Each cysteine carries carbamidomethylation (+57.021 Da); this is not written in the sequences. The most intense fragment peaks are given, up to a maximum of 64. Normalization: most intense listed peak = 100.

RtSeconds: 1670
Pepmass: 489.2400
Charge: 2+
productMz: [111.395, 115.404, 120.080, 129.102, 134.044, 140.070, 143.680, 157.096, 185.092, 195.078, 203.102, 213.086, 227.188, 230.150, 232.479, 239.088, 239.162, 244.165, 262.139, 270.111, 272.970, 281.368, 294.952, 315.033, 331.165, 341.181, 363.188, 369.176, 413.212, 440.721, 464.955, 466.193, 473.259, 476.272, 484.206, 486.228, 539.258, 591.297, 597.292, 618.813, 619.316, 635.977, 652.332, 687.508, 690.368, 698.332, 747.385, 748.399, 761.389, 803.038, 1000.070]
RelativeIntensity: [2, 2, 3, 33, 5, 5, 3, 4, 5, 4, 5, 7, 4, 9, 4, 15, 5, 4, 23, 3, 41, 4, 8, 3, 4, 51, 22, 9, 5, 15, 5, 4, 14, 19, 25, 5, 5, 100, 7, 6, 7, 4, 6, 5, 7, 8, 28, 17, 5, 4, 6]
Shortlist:
#1 ETGVDLTKD (confidence 0.99)
Formula: C40H68N10O18; Calculated monoisotopic mass: 976.4713 Da; Error: -6.0 ppm; Observed mass: 976.465 Da
Peak labels:
129.102 → internal-GV-CO
134.044 → y1
157.096 → internal-GV
203.102 → a2
213.086 → b2-H2O
230.150 → internal-TK
262.139 → y2
270.111 → b3-H2O
363.188 → y3
369.176 → b4-H2O
476.272 → y4
484.206 → b5-H2O
591.297 → y5
597.292 → b6-H2O
690.368 → y6
698.332 → b7-H2O
747.385 → y7

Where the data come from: Origin (species): Homo sapiens. The peptide ions were fragmented by HCD.